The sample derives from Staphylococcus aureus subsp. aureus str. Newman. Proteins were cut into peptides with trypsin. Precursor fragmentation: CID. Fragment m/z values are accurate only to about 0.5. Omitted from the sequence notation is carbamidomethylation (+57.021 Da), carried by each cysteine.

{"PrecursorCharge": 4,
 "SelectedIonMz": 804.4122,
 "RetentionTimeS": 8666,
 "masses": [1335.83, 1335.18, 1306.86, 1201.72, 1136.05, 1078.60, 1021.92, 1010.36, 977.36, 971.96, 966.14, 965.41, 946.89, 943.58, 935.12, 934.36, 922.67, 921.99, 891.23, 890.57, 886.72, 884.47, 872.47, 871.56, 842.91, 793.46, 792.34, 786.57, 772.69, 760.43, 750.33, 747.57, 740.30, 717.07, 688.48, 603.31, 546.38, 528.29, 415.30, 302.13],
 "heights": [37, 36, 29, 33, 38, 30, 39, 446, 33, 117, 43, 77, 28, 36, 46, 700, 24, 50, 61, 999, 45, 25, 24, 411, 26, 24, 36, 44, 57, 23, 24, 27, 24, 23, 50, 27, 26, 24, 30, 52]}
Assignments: 890.57: y24^3; 934.36: y25^3; 1010.36: y27^3; 971.96: y26^3; 302.13: b3; 921.99: y16^2; 688.48: y6; 886.72: y15^2; 1136.05: y20^2; 1335.18: y24^2; 1201.72: y21^2; 1078.60: y19^2; 415.30: b4; 1306.86: y23^2; 603.31: b6; 546.38: b5; 842.91: y14^2; 528.29: b5-H2O
Assignment: SVDIMGPLMDLLSASVEEK[Label:13C(6)15N(2)]PYNEPGIVHR[Label:13C(6)15N(4)] 0.99
Theoretical neutral mass: 3213.6169 Da; Bonds covered: 12 of 28; From protein: Putative pyruvate, phosphate dikinase regulatory protein (NWMN_1466, A6QHA6); Protein positions: 87-115; Species: Staphylococcus aureus; Precursor neutral mass: 3213.620 Da